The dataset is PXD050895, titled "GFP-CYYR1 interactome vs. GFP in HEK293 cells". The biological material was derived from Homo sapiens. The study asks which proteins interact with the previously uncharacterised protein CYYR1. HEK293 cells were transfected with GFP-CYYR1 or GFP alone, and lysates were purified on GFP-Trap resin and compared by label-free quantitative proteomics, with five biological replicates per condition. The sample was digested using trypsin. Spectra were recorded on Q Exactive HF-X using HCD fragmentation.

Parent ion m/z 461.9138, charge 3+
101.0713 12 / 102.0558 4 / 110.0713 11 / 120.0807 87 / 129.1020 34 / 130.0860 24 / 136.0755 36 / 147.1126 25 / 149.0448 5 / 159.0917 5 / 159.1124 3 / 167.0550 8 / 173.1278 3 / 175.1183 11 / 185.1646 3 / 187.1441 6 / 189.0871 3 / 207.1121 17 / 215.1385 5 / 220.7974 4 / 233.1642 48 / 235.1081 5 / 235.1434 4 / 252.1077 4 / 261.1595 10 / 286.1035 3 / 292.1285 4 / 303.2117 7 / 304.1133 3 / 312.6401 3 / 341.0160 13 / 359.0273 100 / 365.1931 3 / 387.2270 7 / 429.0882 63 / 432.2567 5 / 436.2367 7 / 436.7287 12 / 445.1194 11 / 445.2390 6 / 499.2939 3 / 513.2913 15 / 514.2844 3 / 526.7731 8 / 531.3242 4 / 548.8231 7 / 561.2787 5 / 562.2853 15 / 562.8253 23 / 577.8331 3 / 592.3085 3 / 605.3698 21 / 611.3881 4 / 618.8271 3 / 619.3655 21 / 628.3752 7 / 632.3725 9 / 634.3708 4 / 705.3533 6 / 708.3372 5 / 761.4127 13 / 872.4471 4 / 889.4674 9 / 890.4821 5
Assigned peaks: 175.1183 [y1]; 303.2117 [y2]; 432.2567 [y3]; 531.3242 [y4]; 632.3725 [y5]; 761.4127 [y6]; 889.4674 [y7]; 445.2390 [y7^2]; 526.7731 [y8^2]; 562.2853 [y9^2]; 618.8271 [y10^2]; 261.1595 [b2]; 872.4471 [y7-17]; 436.2367 [y7-18^2]; 436.7287 [y7-17^2]; 233.1642 [a2]; 101.0713 [Q immonium]; 102.0558 [E immonium]; 120.0807 [F immonium]; 136.0755 [Y immonium]
Sequence: FIAYQETVEKR (0.99)
Theoretical neutral mass: 1382.7194 Da | Mass error: +0.1 ppm | Matched intensity: 37% | Backbone bonds with an ion: 10 of 10 | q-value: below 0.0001 | Protein match: HEAT repeat-containing protein 3 (HEATR3, Q7Z4Q2) | Species: Homo sapiens